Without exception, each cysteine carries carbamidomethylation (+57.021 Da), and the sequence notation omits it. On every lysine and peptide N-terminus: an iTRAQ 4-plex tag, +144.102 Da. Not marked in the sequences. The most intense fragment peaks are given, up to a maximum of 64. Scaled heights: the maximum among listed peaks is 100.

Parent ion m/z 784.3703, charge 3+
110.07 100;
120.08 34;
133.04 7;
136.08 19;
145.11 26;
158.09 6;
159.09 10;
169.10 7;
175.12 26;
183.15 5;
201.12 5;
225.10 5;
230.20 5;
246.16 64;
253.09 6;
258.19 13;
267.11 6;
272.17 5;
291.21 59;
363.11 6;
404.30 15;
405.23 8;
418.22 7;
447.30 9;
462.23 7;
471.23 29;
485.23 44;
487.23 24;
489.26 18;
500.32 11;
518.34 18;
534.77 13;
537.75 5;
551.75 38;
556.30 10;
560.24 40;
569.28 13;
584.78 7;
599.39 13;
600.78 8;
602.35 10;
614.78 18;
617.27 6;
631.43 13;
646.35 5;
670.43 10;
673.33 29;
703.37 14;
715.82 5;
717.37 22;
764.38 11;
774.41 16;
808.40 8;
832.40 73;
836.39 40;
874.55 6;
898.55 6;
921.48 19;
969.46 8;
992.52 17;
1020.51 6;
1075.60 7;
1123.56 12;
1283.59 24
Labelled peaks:
m/z 110.07: imm H
m/z 120.08: imm F
m/z 133.04: imm C(cam)
m/z 145.11: cleaved tag
m/z 158.09: y1-NH3
m/z 175.12: y1
m/z 225.10: int. DH-CO
m/z 230.20: a1
m/z 246.16: y2
m/z 253.09: int. DH
m/z 258.19: b1
m/z 363.11: int. CMA
m/z 418.22: b2
m/z 485.23: b7²⁺
m/z 489.26: b3
m/z 534.77: b8²⁺
m/z 602.35: b4
m/z 614.78: b9²⁺
m/z 646.35: y6
m/z 703.37: y7
m/z 715.82: b11²⁺
m/z 717.37: b5
m/z 774.41: y8
m/z 832.40: b6
m/z 921.48: y9
m/z 969.46: b7
m/z 992.52: y10
m/z 1123.56: y11
m/z 1283.59: y12
Assignment: ICALDDHVCMAFAGLTADAR (secure, 99%)
Modifications: only the fixed ones | Elemental formula: C96[13C]3H159N28[15N]O31S3 | Calculated monoisotopic mass: 2350.0990 Da | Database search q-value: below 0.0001 | Taxon: Mus musculus

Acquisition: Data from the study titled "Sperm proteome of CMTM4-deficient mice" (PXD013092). Organism of origin: Mus musculus. Conditions of this sample: material: sperm; itraq mix: Cmtm4 knockout and wild type. The enzyme used for digestion was trypsin. Instrument for these spectra: Q Exactive.